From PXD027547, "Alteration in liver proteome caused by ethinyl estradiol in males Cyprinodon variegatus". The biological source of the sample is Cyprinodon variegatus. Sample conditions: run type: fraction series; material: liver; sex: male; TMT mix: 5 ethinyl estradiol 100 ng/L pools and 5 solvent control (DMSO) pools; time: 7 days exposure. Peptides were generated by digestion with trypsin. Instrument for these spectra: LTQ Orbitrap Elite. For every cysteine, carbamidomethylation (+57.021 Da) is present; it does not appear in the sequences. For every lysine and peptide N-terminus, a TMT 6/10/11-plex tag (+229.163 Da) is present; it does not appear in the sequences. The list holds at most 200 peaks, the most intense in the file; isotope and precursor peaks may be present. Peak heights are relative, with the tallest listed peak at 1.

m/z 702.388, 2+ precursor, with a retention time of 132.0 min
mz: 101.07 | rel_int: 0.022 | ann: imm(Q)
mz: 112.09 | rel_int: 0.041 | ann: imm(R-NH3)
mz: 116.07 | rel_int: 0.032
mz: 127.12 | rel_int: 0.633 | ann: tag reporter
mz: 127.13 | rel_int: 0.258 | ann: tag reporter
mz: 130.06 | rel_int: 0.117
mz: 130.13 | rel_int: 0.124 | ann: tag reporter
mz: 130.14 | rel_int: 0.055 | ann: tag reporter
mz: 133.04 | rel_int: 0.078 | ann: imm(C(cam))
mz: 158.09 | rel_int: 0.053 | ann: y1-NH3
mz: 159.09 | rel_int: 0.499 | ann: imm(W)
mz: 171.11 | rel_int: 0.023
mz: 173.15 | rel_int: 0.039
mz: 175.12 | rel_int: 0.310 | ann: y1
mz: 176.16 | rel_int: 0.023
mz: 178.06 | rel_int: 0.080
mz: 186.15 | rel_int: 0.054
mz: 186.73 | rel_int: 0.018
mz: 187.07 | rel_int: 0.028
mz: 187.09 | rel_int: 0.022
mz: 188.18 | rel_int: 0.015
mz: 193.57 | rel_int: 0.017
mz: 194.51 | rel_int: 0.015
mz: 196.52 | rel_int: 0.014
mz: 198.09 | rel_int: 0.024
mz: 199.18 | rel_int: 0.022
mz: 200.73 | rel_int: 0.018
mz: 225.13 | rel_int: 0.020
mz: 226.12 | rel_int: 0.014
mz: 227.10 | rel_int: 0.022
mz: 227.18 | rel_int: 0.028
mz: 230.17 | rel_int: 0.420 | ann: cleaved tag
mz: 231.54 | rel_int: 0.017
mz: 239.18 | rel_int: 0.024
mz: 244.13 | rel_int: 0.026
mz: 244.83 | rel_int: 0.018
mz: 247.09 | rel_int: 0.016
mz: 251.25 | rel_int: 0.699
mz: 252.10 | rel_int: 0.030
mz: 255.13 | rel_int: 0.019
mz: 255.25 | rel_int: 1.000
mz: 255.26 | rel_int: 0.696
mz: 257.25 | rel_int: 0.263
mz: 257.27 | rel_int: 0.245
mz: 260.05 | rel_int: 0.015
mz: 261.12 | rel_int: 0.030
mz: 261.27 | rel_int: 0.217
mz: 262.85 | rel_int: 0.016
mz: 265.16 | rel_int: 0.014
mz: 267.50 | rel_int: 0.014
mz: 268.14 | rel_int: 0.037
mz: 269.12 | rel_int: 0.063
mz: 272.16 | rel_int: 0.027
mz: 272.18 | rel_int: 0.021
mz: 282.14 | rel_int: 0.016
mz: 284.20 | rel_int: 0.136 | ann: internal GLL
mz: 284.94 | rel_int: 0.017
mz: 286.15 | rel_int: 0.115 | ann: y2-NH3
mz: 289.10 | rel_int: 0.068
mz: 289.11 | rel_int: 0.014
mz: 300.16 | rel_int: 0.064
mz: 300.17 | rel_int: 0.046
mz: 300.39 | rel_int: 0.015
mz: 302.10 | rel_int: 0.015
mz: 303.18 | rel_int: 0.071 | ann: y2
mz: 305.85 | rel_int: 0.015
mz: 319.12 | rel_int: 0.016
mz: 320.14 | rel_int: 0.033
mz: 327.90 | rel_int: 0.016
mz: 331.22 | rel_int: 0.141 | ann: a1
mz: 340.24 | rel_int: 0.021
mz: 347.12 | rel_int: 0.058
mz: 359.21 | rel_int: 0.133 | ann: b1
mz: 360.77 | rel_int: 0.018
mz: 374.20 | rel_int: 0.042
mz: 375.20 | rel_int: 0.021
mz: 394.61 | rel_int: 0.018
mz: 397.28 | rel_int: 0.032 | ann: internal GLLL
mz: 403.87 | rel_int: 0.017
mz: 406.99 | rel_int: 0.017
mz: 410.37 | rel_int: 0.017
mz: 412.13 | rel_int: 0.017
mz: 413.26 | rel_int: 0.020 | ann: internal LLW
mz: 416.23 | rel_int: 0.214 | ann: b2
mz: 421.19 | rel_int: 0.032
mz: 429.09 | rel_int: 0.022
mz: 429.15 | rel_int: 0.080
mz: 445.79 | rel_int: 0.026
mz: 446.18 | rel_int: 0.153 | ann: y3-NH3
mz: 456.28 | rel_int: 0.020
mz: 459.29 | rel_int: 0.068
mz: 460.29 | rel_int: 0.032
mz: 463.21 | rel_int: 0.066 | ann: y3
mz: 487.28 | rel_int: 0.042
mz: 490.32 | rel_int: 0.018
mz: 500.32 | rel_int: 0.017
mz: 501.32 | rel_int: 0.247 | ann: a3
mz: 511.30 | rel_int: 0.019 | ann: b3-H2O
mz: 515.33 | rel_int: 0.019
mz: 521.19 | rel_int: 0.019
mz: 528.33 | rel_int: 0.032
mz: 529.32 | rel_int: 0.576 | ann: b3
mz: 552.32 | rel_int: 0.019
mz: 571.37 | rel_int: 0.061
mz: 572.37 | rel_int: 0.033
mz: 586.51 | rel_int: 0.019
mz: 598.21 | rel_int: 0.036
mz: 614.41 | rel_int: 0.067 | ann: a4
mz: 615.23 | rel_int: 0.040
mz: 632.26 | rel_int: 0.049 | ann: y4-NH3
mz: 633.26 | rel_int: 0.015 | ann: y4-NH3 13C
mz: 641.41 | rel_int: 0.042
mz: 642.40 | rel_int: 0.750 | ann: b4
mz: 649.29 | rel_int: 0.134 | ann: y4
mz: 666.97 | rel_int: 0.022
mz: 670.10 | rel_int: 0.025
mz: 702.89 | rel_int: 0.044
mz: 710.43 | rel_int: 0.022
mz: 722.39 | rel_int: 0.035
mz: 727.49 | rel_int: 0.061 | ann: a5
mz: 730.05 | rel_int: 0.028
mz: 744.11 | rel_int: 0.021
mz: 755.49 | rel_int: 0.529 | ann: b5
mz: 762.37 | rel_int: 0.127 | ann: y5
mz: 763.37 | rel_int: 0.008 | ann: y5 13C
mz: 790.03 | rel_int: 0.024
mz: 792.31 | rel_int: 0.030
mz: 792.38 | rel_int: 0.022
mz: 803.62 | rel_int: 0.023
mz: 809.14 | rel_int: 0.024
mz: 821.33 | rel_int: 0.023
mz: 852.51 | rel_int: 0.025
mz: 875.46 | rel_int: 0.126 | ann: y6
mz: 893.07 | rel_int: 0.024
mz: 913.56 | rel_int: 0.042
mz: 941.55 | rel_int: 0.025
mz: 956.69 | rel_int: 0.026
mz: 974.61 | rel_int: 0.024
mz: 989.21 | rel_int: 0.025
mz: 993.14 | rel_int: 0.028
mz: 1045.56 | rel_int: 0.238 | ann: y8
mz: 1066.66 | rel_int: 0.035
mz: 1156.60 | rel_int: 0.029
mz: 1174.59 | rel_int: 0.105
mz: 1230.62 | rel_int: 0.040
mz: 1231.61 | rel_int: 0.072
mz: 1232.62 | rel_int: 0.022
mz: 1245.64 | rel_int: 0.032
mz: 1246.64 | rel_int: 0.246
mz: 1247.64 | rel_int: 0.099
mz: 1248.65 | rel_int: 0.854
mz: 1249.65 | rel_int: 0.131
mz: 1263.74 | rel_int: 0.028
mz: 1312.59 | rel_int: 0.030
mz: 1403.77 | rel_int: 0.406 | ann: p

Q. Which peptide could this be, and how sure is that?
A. EGLLLWCQR
Posterior probability: 99%
Not ruled out: none found

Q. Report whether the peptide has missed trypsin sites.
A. It has none.